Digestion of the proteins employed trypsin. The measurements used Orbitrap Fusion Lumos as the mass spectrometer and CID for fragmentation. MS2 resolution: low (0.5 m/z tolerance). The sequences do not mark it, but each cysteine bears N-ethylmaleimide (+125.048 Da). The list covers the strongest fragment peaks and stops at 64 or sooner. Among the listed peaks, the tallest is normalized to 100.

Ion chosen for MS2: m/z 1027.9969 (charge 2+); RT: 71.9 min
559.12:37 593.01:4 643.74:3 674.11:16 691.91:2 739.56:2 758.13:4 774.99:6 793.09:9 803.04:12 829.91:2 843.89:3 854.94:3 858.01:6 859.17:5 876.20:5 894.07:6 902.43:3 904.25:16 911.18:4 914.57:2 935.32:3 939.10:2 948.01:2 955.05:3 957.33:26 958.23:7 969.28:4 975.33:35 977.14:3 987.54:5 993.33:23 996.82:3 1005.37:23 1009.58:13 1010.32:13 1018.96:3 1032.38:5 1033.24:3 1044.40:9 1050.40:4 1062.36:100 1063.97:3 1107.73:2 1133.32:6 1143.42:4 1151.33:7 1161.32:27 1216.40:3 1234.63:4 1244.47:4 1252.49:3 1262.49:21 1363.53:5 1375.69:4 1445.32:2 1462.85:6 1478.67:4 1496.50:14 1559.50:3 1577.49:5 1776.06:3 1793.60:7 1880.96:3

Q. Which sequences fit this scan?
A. SYNLDSLTVGTTEDPTVSR - 0.99

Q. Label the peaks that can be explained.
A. 559.12 = y5, 674.11 = y6, 803.04 = y7, 904.25 = y8, 1005.37 = y9, 1062.36 = y10, 1161.32 = y11, 1262.49 = y12, 1375.69 = y13, 1577.49 = y15, 593.01 = b5, 793.09 = b7, 993.33 = b9, 1050.40 = b10, 1151.33 = b11, 1252.49 = b12, 1496.50 = b14, 1793.60 = b17, 1044.40 = y10-H2O, 1143.42 = y11-H2O, 1244.47 = y12-H2O, 1559.50 = y15-H2O, 876.20 = b8-H2O, 1032.38 = b10-H2O, 1133.32 = b11-H2O, 1363.53 = b13-H2O, 975.33 = b9-H2O or y18-H2O 2+, 1018.96 = p-H2O 2+

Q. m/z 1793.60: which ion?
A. That peak, m/z 1793.60, is b17: the first 17 residues (SYNLDSLTVGTTEDPTV), charge 1+.

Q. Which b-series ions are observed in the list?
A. b5, b7, b9, b10, b11, b12, b14 and b17.

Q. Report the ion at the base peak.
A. m/z 1062.36 corresponds to y10, i.e. the last 10 residues (GTTEDPTVSR), charge 1+.